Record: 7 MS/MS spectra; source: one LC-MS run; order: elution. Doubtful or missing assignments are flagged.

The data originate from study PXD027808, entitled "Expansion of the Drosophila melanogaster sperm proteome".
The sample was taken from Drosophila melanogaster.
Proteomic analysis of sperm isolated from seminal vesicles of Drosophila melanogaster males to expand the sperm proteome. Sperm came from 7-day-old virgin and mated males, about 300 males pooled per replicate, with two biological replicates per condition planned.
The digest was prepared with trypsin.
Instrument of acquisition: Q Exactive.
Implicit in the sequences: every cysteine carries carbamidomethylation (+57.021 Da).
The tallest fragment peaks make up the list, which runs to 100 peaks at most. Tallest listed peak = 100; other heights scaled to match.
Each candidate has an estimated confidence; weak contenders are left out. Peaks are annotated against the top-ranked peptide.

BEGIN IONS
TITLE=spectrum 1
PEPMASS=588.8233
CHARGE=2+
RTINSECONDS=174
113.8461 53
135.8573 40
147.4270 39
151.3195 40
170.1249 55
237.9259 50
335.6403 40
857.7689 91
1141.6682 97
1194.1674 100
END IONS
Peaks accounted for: nothing assigned
Candidates, best first: unassigned

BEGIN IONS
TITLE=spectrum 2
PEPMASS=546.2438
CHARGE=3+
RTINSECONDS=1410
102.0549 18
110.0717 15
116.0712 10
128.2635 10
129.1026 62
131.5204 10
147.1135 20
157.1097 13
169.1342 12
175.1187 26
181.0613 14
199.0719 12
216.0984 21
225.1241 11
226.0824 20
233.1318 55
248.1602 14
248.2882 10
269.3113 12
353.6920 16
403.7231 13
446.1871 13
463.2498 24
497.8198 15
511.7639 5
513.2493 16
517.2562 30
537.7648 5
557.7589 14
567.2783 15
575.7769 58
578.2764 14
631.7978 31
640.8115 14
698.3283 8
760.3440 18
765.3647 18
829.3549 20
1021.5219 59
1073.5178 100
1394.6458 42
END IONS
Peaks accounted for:
ion	m/z
y(1)	147.1135
y(2)	248.1602
y(4)	463.2498
y(5)	578.2764
y(6)++	353.6920
y(9)	1021.5219
y(10)++	575.7769
y(1)-H2O	129.1026
y(2)-NH3++	116.0712
y(10)-NH3++	567.2783
y(11)-NH3++	631.7978
b(2)-H2O	226.0824
a(1)	102.0549
a(2)	216.0984
Candidates, best first:
1. ENNEESEVKDSQTK, good
Theoretical neutral mass: 1635.7224 Da | Protein's organism: Drosophila melanogaster

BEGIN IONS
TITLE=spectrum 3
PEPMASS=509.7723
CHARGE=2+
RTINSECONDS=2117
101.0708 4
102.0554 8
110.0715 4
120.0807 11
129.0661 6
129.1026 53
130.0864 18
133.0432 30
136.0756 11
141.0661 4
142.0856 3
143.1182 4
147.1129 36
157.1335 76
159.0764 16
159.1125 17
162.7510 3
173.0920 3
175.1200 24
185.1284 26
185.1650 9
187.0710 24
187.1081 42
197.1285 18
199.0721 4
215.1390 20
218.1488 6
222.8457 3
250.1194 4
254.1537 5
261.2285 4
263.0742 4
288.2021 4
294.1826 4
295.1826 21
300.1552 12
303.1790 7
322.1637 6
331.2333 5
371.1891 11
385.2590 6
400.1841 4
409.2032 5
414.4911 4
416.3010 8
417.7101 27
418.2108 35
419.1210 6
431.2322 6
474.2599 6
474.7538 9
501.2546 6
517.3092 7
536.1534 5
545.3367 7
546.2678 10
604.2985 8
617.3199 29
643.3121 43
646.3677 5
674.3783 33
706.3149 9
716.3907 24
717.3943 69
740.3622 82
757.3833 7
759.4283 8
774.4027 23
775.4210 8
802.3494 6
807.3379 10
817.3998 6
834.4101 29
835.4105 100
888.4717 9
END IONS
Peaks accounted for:
ion	m/z
y(1)	147.1129
y(3)	416.3010
y(4)	545.3367
y(5)	674.3783
y(6)	834.4101
y(6)++	417.7101
y(7)++	474.2599
b(2)	185.1284
y(1)-H2O	129.1026
y(1)-NH3	130.0864
y(6)-NH3	817.3998
y(6)-NH3++	409.2032
a(2)	157.1335
precursor-NH3++	501.2546
int(CEE)	419.1210
imm E	102.0554
imm C(cam)	133.0432
Candidates, best first:
1. ALCEELRK, good
Theoretical neutral mass: 1017.5277 Da | Protein's organism: Drosophila melanogaster

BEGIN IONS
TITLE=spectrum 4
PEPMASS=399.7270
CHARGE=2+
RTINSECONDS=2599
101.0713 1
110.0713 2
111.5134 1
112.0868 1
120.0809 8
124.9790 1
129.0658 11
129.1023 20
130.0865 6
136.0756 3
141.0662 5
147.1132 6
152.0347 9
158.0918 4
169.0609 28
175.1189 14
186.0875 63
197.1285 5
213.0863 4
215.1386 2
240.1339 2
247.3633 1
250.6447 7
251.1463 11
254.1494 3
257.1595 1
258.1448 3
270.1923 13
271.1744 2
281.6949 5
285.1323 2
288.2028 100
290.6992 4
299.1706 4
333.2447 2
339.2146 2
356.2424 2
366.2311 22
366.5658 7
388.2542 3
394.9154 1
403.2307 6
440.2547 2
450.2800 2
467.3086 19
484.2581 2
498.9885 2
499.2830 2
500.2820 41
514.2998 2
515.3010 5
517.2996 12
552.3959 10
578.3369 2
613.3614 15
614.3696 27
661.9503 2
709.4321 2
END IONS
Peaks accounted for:
ion	m/z
y(1)	175.1189
y(2)	288.2028
y(3)	403.2307
y(4)	500.2820
y(4)++	250.6447
y(5)	613.3614
b(2)	186.0875
b(3)	299.1706
y(2)-H2O	270.1923
b(2)-NH3	169.0609
a(2)	158.0918
a(3)	271.1744
int(PD)	213.0863
imm Q	101.0713
imm R-NH3	112.0868
Candidates, best first:
1. GQLPDIR, fair

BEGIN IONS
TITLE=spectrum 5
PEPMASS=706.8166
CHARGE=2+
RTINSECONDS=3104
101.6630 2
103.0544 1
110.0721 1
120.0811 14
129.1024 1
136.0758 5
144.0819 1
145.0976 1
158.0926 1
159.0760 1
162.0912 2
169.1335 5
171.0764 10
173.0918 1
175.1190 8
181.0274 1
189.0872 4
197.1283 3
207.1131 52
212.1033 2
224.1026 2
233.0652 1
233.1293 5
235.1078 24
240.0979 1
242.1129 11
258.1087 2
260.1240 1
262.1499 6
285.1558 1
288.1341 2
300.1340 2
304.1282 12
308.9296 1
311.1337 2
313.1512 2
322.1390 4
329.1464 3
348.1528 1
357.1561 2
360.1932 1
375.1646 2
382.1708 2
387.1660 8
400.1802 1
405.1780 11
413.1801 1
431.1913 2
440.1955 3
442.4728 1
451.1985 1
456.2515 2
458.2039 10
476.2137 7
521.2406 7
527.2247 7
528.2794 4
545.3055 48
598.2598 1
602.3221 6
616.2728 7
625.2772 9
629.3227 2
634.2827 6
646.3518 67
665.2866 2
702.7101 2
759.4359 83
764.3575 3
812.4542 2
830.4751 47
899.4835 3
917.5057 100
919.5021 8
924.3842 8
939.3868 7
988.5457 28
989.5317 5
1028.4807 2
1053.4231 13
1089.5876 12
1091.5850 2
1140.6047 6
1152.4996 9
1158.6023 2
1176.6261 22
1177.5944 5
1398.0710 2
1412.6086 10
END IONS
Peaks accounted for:
ion	m/z
y(1)	175.1190
y(5)	665.2866
y(6)	764.3575
y(7)	924.3842
y(8)	1053.4231
y(8)++	527.2247
y(9)	1152.4996
y(10)++	625.2772
b(3)	360.1932
y(1)-NH3	158.0926
y(10)-H2O++	616.2728
a(2)	233.1293
precursor	1412.6086
imm Y	136.0758
Candidates, best first:
1. YPVECVQCMAR, fair

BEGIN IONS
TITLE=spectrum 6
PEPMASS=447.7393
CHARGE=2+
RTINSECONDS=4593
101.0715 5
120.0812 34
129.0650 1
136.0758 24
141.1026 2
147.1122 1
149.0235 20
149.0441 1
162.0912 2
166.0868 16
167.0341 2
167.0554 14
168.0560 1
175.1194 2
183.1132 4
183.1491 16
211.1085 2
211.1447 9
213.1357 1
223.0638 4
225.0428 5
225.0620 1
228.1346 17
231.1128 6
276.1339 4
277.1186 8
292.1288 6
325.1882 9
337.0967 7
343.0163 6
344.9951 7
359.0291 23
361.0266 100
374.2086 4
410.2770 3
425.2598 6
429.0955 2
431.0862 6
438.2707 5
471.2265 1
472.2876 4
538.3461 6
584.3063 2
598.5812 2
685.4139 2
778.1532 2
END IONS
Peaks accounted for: nothing assigned
Candidates, best first: no reliable match

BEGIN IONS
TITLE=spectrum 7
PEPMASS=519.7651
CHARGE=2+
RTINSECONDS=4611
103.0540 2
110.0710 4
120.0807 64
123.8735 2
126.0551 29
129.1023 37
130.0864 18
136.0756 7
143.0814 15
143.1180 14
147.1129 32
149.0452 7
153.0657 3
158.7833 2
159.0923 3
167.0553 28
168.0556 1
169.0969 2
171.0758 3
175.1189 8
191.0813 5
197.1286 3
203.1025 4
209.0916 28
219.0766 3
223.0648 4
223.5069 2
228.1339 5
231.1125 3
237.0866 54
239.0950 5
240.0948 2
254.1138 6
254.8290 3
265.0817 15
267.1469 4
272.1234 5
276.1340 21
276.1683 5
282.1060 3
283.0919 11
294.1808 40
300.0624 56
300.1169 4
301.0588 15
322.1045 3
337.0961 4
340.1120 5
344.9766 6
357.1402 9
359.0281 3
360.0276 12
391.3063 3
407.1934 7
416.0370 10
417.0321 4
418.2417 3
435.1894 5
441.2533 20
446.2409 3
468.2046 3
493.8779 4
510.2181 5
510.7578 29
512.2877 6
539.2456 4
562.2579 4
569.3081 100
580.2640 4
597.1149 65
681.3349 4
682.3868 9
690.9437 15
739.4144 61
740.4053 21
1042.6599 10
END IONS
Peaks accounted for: nothing assigned
Candidates, best first: no reliable match